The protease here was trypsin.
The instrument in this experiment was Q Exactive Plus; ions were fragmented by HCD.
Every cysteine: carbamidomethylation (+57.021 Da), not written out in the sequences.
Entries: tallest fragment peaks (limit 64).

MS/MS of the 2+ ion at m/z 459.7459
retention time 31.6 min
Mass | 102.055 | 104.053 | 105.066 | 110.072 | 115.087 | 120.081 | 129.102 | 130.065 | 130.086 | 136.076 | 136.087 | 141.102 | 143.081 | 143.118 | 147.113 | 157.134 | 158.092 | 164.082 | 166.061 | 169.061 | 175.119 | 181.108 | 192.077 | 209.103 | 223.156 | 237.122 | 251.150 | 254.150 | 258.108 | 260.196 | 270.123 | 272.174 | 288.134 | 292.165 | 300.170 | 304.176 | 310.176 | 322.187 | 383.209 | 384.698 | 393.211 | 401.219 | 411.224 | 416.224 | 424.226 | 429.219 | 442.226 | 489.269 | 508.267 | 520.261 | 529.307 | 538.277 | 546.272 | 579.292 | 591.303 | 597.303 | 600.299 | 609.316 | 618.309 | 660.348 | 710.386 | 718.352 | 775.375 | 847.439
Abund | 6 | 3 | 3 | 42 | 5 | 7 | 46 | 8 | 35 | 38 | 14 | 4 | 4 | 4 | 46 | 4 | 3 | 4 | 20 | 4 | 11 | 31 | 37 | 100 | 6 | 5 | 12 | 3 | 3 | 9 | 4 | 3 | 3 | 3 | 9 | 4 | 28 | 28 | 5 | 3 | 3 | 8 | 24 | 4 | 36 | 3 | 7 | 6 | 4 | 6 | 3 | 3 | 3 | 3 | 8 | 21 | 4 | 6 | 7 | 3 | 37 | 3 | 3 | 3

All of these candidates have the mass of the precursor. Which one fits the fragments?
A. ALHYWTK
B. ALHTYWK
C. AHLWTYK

Choose C, AHLWTYK. Counting the matched b and y ions gives 5 for A, 5 for B and 11 for C.

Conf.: 0.99
Peak labels:
- H immonium, 110.072
- y1-H2O, 129.102
- y1-NH3, 130.086
- Y immonium, 136.076
- y1, 147.113
- a2, 181.108
- b2, 209.103
- internal HL-CO, 223.156
- internal HL, 251.150
- internal WT-H2O, 270.123
- internal WT, 288.134
- y2-H2O, 292.165
- internal LW, 300.170
- b3-H2O, 304.176
- y2, 310.176
- b3, 322.187
- internal LWT-H2O, 383.209
- y3-H2O, 393.211
- internal LWT, 401.219
- y3, 411.224
- y6++, 424.226
- b4, 508.267
- internal HLWT, 538.277
- y4-H2O, 579.292
- b5-H2O, 591.303
- y4, 597.303
- b5, 609.316
- y5, 710.386
- y6, 847.439
Likely also present: AADMLSGPR (2+, m/z 459.23): b2 143.081, y1 175.119, b3 258.108, y2 272.174, y4 416.224, y5 529.307, y6 660.348, y7 775.375